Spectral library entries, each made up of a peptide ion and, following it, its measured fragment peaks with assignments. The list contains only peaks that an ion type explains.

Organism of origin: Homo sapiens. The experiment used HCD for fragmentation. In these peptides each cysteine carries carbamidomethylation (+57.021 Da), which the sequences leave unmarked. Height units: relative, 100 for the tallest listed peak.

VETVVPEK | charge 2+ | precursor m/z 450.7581
129.103	5	y1-H2O
130.087	3	y1-NH3
147.114	8	y1
197.130	1	int VP
199.109	4	int PE-CO
201.125	53	a2
213.088	2	int ET-H2O
227.104	12	int PE
229.120	23	b2
231.099	1	int ET
258.147	3	y2-H2O
276.157	5	y2
300.194	2	int TVV
312.158	7	b3-H2O
326.174	2	int VPE
330.168	5	b3
355.200	5	y3-H2O
373.211	100	y3
401.241	1	a4
411.228	3	b4-H2O
429.238	1	b4
441.755	2	p-H2O++
472.280	18	y4
571.351	5	y5
672.398	30	y6
783.429	8	y7-H2O
801.441	12	y7
Confidence: secure